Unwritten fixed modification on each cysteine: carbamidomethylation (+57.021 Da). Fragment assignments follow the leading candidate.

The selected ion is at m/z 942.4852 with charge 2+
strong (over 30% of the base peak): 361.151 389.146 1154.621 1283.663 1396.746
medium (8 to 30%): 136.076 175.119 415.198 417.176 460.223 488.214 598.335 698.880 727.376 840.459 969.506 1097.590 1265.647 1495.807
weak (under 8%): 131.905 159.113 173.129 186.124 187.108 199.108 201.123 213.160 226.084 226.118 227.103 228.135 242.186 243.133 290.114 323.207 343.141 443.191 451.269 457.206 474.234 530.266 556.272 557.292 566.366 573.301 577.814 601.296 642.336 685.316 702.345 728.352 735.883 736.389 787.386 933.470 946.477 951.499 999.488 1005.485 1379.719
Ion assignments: {"y1": 175.119, "y3": 451.269, "y4": 598.335, "y5": 727.376, "y6": 840.459, "y7": 969.506, "y8": 1097.590, "y9": 1154.621, "y9²⁺": 577.814, "y10": 1283.663, "y10²⁺": 642.336, "y11": 1396.746, "y11²⁺": 698.880, "y12": 1495.807, "b3": 226.084, "b4": 389.146, "b5": 488.214, "b6": 601.296, "y7-H2O": 951.499, "y10-H2O": 1265.647, "y11-NH3": 1379.719, "a4": 361.151, "a6": 573.301, "p-H2O²⁺": 933.470, "GK internal": 186.124, "VL internal": 213.160, "LE internal": 243.133, "D[Dehydrated]GYV internal": 417.176, "Imm-Y": 136.076}
First choice: AD[Dehydrated]GYVLEGKELEFYLR (0.85)
Modified residues: dehydration on D2 | Calculated mass: 1882.9465 Da | Precursor error: +5.0 ppm | Species: Mus musculus | Precursor neutral mass: 1882.956 Da | Order not shown by the fragments: A1-G3, Y14-L15

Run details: Origin (species): Mus musculus. Sample conditions: strain: RAW264.7; material: macrophage cell line whole-cell lysate; time: 20 minutes; extract: anti-Gpr54 immunoprecipitation, on-bead tryptic digest. Cleavage enzyme: trypsin. Acquired on Q Exactive with HCD.